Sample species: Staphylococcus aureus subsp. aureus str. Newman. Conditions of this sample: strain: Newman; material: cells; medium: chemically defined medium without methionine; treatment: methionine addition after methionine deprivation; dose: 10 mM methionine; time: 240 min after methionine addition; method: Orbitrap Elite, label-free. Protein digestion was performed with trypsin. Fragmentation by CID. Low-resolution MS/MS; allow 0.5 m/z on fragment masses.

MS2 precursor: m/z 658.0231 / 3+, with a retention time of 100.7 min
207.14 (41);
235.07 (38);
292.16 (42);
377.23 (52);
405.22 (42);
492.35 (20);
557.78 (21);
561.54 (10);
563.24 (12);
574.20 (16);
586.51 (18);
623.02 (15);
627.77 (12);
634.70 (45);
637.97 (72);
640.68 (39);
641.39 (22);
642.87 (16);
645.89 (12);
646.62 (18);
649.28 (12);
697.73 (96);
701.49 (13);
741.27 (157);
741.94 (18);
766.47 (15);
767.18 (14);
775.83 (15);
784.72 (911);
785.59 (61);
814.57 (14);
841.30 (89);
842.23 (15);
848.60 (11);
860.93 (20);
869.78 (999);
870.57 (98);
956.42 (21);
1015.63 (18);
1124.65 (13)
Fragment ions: 207.14 is a2, 235.07 is b2, 292.16 is b3, 377.23 is a4, 405.22 is b4, 634.70 is y16^3+, 640.68 is y10^2+, 697.73 is y11^2+, 741.27 is y12^2+, 784.72 is y13^2+, 841.30 is y14^2+, 869.78 is y15^2+, 1124.65 is y9
Peptide: AYGISSIRPNVIDYYLK [secure]
PTMs: none; Precursor error: +0.5 ppm; Matched intensity: 81%; Bond coverage: 8 of 16; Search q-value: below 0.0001; Neutral mass: 1971.047 Da; Order not fixed by the main ion series: P9-K17